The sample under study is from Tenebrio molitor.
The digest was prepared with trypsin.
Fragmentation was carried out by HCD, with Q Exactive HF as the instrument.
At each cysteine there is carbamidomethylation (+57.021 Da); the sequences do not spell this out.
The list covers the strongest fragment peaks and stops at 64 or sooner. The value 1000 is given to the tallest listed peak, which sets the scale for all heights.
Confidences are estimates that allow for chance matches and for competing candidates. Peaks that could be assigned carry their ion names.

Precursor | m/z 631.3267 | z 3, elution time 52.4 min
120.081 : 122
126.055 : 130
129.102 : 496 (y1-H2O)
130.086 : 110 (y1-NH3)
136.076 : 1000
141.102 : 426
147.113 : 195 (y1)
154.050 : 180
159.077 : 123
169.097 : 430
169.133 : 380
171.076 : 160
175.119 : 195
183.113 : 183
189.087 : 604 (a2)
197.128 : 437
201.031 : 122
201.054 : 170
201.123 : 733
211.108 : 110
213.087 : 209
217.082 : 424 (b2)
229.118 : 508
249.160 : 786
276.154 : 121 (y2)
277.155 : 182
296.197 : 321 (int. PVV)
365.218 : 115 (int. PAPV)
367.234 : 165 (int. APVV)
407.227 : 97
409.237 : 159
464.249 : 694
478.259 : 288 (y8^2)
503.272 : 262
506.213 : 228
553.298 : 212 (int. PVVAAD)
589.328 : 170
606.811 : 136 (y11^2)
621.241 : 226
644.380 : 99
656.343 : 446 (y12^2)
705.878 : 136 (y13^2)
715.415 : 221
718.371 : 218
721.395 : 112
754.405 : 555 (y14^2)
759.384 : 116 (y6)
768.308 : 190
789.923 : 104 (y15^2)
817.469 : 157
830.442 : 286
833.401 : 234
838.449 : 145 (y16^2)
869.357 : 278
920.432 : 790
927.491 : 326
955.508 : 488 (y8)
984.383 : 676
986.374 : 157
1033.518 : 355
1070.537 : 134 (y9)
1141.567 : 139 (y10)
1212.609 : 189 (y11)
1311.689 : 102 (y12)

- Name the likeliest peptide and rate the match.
  SEPAPVVAADPVKPEEEK (prob. 99%)

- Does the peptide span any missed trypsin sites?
  No missed sites.

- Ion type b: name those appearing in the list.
  b2.

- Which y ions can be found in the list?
  y1, y2, y6, y8, y9, y10, y11, y12, y13, y14, y15 and y16.